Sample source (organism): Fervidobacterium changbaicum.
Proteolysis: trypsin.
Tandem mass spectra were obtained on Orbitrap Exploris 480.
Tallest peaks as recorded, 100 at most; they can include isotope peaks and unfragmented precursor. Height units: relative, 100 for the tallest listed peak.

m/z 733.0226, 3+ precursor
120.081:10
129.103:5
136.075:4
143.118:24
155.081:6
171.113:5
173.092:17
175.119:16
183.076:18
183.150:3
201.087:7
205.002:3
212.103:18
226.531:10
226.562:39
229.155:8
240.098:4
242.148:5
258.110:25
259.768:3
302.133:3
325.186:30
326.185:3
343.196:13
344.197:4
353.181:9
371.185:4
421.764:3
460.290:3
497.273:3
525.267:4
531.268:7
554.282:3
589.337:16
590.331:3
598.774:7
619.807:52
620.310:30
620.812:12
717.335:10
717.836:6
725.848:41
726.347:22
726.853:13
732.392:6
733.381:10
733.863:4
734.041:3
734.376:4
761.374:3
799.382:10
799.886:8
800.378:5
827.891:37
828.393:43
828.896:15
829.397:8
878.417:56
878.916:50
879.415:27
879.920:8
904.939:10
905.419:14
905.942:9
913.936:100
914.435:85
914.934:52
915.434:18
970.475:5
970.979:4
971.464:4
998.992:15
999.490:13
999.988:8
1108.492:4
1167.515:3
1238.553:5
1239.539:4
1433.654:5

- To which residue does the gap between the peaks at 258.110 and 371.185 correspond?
  Here the gap is 113.075, a match for leucine or isoleucine (L/I) with its residue mass of 113.084.

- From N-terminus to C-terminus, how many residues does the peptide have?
  Residues: 21.

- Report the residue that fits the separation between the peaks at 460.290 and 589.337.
  The spacing comes out at 129.047. That corresponds to glutamate (E), residue mass 129.043.

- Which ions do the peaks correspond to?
  175.119 y1 +R, 460.290 y4 +AIT, 589.337 y5 +E, 761.374 y7 +GD, 619.807 y11^2+, 725.848 y13^2+ +PD, 799.382 y14^2+ +F, 827.891 y15^2+ +G, 878.417 y16^2+ +T, 913.936 y17^2+ +A, 970.475 y18^2+ +I, 998.992 y19^2+ +G, 201.087 b2 +EA, 258.110 b3 +G, 371.185 b4 +I, 1433.654 y13-NH3, 717.335 y13-NH3^2+, 904.939 y17-H2O^2+, 905.419 y17-NH3^2+, 183.076 b2-H2O, 240.098 b3-H2O, 353.181 b4-H2O, 525.267 b6-H2O, 173.092 a2, 343.196 a4, 143.118 internal GI-CO, 171.113 internal GI, 242.148 internal AGI, 120.081 Imm-F, 136.075 Imm-Y, 344.197 a4 isotope, 620.310 y11^2+ isotope, 620.812 y11^2+ 2nd isotope, 717.836 y13-NH3^2+ isotope, 726.347 y13^2+ isotope, 726.853 y13^2+ 2nd isotope, 799.886 y14^2+ isotope, 828.393 y15^2+ isotope, 828.896 y15^2+ 2nd isotope, 829.397 y15^2+ 3rd isotope, 878.916 y16^2+ isotope, 879.415 y16^2+ 2nd isotope, 879.920 y16^2+ 3rd isotope, 914.435 y17^2+ isotope, 914.934 y17^2+ 2nd isotope, 915.434 y17^2+ 3rd isotope, 970.979 y18^2+ isotope, 999.490 y19^2+ isotope, 999.988 y19^2+ 2nd isotope

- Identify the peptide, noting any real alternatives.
  EAGIATGFPDGTYRGDEAITR
Estimated probability: 99%

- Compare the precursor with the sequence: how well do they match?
  The deviation from the calculated m/z of 733.0222 is +0.6 ppm.

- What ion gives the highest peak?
  That's y17^2+ at m/z 913.936, in other words the last 17 residues (ATGFPDGTYRGDEAITR), charge 2+.

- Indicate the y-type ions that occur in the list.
  y1, y4, y5, y7, y11, y13, y14, y15, y16, y17, y18 and y19.